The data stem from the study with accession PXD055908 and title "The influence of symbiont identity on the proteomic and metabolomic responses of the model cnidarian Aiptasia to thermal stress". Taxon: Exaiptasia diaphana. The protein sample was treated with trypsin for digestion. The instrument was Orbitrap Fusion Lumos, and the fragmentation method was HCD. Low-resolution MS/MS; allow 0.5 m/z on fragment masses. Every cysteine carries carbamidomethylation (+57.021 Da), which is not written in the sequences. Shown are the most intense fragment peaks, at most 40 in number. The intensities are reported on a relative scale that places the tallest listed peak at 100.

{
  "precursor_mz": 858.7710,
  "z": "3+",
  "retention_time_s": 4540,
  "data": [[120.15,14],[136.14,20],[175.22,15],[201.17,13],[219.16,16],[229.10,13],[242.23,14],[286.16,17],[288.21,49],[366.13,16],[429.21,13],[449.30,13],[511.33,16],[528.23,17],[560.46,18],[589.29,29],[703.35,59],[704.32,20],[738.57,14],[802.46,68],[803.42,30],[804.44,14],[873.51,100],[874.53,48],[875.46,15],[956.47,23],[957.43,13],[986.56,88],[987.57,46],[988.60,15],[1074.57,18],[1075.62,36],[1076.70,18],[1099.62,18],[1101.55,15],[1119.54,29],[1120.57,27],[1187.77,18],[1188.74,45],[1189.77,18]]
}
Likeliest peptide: GLAADQTEGLYIGDAILAVNGEDLR (prob. 90%)
Chemical formula: C111H180N30O40
Calculated monoisotopic mass: 2573.2973 Da
Error: -2.4 ppm
Explained intensity: 66%
Bond coverage: 11 of 24
Taxon: Exaiptasia diaphana
Order taken from the database: G1-A3, A4-L10, I12-A15, G21-D23
Assignments:
| m/z | ion |
|---|---|
| 136.14 | Y immonium |
| 175.22 | y1 |
| 242.23 | b3 |
| 288.21 | y2 |
| 560.46 | b11++ |
| 589.29 | y5 |
| 703.35 | y6 |
| 704.32 | y6 isotope |
| 738.57 | b15++ |
| 802.46 | y7 |
| 803.42 | y7 isotope |
| 873.51 | y8 |
| 874.53 | y8 isotope |
| 956.47 | b10 |
| 957.43 | b10 isotope |
| 986.56 | y9 |
| 987.57 | y9 isotope |
| 1099.62 | y10 |
| 1101.55 | b11-H2O |
| 1119.54 | b11 |